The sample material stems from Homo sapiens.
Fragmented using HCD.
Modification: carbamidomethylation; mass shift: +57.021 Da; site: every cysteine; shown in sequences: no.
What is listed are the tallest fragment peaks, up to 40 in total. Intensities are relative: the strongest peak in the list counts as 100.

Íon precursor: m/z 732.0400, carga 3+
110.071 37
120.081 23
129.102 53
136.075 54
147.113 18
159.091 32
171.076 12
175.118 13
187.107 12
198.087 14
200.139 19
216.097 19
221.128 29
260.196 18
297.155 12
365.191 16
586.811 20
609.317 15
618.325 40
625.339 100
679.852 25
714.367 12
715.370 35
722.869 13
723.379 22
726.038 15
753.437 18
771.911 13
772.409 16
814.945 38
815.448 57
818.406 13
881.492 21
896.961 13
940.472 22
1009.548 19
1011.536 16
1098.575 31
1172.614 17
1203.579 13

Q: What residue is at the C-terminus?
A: Arginine, written R.

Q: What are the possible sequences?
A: QSVSSYLAWYQQKPGQAPR
Confidence: 99%

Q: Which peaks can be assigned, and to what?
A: 136.075 is immonium Y, 159.091 is immonium W, 175.118 is y1+, 187.107 is int(SV), 198.087 is b2-H2O+, 216.097 is b2+, 297.155 is b3-H2O+, 586.811 is y10++, 625.339 is y6+, 679.852 is y11++, 715.370 is y12++, 726.038 is precursor-H2O+++, 753.437 is y7+, 771.911 is y13++, 772.409 is y13++ 13C, 818.406 is b8-H2O+, 881.492 is y8+, 896.961 is y15++, 940.472 is y16++, 1009.548 is y9+, 1172.614 is y10+